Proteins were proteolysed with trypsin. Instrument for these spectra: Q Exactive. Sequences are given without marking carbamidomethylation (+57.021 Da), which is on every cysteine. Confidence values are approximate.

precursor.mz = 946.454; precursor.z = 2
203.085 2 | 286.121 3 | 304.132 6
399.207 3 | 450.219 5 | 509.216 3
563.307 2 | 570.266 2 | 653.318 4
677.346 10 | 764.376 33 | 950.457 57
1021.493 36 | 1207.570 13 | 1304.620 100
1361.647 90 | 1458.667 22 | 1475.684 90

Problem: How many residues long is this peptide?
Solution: Residue count: 17.

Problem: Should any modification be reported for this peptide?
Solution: Modifications to report: none.

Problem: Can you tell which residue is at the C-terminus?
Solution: K = lysine.

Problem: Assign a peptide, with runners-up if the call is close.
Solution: AMTINGPWAWSNIDTSK
Chance of being right: 99%

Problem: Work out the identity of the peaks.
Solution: 203.085 is b2+ | 286.121 is b3-H2O+ | 304.132 is b3+ | 399.207 is b4-H2O+ | 450.219 is y4+ | 563.307 is y5+ | 570.266 is b6-H2O+ | 677.346 is y6+ | 764.376 is y7+ | 950.457 is y8+ | 1021.493 is y9+ | 1207.570 is y10+ | 1304.620 is y11+ | 1361.647 is y12+ | 1458.667 is y13-NH3+ | 1475.684 is y13+

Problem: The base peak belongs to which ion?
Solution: The peak at m/z 1304.620 belongs to y11+, i.e. the last 11 residues (PWAWSNIDTSK), charge 1+.

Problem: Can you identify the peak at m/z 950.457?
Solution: Ion: y8+. m/z: 950.457. Corresponds to the last 8 residues (WSNIDTSK), charge 1+.